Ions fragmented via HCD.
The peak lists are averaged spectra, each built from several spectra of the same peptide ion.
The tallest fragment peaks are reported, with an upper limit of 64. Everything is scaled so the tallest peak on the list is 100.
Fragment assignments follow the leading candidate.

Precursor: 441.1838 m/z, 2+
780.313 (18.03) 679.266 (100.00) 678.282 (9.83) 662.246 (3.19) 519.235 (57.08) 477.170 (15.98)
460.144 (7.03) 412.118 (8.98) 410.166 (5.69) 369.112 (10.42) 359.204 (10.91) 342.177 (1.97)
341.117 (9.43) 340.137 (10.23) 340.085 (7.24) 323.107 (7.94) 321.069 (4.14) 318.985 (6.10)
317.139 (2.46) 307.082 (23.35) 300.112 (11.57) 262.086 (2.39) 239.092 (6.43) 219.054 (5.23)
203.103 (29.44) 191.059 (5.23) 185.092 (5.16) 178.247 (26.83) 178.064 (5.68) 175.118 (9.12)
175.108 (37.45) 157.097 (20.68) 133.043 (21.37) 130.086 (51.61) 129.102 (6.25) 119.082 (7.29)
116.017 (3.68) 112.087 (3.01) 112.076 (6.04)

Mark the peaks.
y3 at 359.204 | y4 at 519.235 | y6 at 780.313 | b2 at 203.103 | b5 at 679.266 | b5(2+) at 340.137 | y3-NH3 at 342.177 | b2-H2O at 185.092 | b5-NH3 at 662.246 | a2 at 175.108 | internal TC(+57.02) at 262.086 | internal C(+57.02)R at 317.139 | internal C(+57.02)C(+57.02) at 321.069 | internal C(+57.02)C(+57.02)R at 477.170 | imm R-NH3 at 112.087 | imm C(cam) at 133.043

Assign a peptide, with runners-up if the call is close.
TTC(+57.02)C(+57.02)RPS
How sure: near certain
Lower-ranked matches: none